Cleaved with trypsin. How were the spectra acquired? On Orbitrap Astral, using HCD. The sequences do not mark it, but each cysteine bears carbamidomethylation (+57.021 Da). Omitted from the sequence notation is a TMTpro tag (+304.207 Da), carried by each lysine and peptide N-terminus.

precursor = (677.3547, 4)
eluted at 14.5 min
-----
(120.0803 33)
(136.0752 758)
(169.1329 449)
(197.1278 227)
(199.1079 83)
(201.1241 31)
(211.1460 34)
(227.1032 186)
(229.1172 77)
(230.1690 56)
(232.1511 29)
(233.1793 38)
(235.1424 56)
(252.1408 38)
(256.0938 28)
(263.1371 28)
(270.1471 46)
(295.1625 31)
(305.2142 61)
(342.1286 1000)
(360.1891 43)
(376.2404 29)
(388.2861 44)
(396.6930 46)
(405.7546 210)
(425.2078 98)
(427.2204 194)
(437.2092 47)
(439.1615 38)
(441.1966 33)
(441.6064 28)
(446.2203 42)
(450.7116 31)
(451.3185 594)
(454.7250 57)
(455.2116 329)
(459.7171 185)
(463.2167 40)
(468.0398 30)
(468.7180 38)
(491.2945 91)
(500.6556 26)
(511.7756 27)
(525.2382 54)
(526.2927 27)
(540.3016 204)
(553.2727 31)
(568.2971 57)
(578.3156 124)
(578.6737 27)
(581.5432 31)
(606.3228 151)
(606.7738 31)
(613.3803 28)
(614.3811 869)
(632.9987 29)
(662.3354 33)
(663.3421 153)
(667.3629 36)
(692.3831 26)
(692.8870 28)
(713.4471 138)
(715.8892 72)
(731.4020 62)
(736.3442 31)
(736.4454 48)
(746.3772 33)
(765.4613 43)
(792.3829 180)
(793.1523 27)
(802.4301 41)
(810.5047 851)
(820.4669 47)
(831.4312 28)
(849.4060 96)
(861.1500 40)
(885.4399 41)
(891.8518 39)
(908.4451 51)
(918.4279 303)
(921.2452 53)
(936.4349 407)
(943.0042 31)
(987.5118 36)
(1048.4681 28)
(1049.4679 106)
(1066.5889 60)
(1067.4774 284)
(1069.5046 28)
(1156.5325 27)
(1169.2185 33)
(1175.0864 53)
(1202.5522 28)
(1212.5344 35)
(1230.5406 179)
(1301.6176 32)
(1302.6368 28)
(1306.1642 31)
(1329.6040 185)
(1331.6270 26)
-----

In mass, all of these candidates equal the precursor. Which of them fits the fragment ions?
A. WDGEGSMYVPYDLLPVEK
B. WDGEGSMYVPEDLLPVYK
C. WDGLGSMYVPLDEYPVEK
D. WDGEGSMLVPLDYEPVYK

Candidate B.

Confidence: 0.99
Peak labels: 451.3185 -> y1, 614.3811 -> y2, 713.4471 -> y3, 810.5047 -> y4, 405.7546 -> y4++, 820.4669 -> y11++, 491.2945 -> b1, 606.3228 -> b2, 663.3421 -> b3, 792.3829 -> b4, 849.4060 -> b5, 936.4349 -> b6, 1067.4774 -> b7, 1230.5406 -> b8, 1329.6040 -> b9, 918.4279 -> b6-H2O, 1049.4679 -> b7-H2O, 1212.5344 -> b8-H2O, 908.4451 -> a6, 1202.5522 -> a8, 1301.6176 -> a9, 169.1329 -> int. VP-CO, 197.1278 -> int. VP, 199.1079 -> int. PE-CO, 201.1241 -> int. DL-CO, 211.1460 -> int. LP, 227.1032 -> int. PE, 229.1172 -> int. DL, 235.1424 -> int. YV-CO, 263.1371 -> int. YV, 342.1286 -> int. PED, 360.1891 -> int. YVP, 439.1615 -> int. GSMY, 441.1966 -> int. VPED, 455.2116 -> int. PEDL, 568.2971 -> int. PEDLL, 136.0752 -> immonium Y, 305.2142 -> tag ion